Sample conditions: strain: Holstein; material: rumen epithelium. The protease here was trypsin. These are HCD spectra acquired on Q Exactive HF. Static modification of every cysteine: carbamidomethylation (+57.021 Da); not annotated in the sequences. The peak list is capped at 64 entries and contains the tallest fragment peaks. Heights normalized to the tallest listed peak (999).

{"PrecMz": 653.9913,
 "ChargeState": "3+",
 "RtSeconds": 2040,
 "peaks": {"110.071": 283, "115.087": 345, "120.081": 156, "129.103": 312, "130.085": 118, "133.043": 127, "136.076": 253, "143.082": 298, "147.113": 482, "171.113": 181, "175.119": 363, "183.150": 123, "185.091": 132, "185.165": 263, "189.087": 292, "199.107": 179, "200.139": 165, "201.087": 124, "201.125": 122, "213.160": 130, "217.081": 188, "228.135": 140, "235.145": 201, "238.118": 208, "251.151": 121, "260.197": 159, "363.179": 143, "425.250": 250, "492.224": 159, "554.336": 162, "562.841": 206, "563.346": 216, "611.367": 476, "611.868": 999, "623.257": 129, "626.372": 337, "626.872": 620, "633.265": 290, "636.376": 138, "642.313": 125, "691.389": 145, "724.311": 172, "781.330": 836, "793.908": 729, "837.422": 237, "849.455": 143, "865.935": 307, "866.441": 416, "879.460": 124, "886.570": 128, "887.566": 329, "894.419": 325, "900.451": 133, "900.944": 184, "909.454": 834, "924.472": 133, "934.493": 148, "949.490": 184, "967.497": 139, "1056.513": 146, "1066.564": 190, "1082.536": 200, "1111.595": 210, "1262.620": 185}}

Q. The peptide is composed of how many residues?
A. It has 20 residues.

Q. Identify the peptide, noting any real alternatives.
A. AASGSPARPATVLGTMEMGR 90%

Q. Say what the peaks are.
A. 115.087 a2, 143.082 b2, 175.119 y1, 363.179 y3, 492.224 y4, 623.257 y5, 724.311 y6, 781.330 y7, 793.908 y15 2+, 837.422 y16 2+, 865.935 y17 2+, 866.441 b10, 894.419 y8, 900.451 y18-H2O 2+, 900.944 y18-NH3 2+, 909.454 y18 2+, 949.490 b11-H2O, 967.497 b11, 1066.564 b12, 1262.620 y12

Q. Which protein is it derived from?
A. Aldo-keto reductase family 7 member A2 (AKR7A2, A0AAA9S338), residues 149 to 168.

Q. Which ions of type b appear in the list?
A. b2, b10, b11 and b12.

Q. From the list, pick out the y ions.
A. y1, y3, y4, y5, y6, y7, y8, y12, y15, y16, y17 and y18.

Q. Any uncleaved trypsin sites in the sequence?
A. There are none.